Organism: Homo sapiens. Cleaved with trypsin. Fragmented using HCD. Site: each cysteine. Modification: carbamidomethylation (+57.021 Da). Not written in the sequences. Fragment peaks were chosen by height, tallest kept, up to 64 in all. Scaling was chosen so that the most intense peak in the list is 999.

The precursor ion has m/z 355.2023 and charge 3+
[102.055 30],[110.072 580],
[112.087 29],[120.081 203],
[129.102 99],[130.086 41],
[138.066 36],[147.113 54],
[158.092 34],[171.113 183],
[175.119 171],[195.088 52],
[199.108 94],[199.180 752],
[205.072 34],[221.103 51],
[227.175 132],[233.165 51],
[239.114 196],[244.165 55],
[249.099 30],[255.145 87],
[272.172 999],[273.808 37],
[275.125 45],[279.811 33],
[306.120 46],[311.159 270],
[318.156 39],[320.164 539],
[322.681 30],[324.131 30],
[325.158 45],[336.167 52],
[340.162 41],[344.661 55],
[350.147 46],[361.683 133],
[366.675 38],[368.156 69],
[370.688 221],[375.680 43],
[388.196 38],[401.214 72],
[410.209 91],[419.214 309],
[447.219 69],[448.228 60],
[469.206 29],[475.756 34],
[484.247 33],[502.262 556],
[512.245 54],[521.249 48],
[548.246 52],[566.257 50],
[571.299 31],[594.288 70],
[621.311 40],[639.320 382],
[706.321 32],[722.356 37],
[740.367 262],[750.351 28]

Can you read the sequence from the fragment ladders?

Given a precursor m/z of 355.2023 and a charge of 3+, the neutral mass equals 1062.585 Da.

In the y series, reading runs from the C-terminus and begins at water plus a proton (19.018):
y1 175.119: +156.101 = R
y2 272.172: +97.053 = P
y3 401.214: +129.042 = E
y4 502.262: +101.048 = T
y5 639.320: +137.058 = H
y6 740.367: +101.047 = T
Step from the last y ion to MH+: 323.23 = an unassigned stretch

From these steps alone: <323.23>THTEPR.

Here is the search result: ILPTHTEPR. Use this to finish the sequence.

ILP weighs 323.221, for the gap of 323.23.
Total: 1062.582 Da calculated, 1062.585 Da from the precursor.

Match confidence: almost certain, 99%
Assignments: 102.055 = imm(E), 110.072 = imm(H), 112.087 = imm(R-NH3), 158.092 = y1-NH3, 171.113 = int. PT-CO, 175.119 = y1, 199.108 = int. PT, 199.180 = a2, 221.103 = int. TH-H2O, 227.175 = b2, 239.114 = int. TH, 255.145 = y2-NH3, 272.172 = y2, 279.811 = y7 3+, 311.159 = y5-H2O 2+, 318.156 = int. PTH-H2O, 320.164 = y5 2+, 336.167 = int. PTH, 340.162 = int. THT, 350.147 = int. HTE-H2O, 361.683 = y6-H2O 2+, 368.156 = int. HTE, 370.688 = y6 2+, 401.214 = y3, 410.209 = y7-H2O 2+, 419.214 = y7 2+, 469.206 = int. THTE, 475.756 = y8 2+, 484.247 = y4-H2O, 502.262 = y4, 566.257 = int. PTHTE, 621.311 = y5-H2O, 639.320 = y5, 722.356 = y6-H2O, 740.367 = y6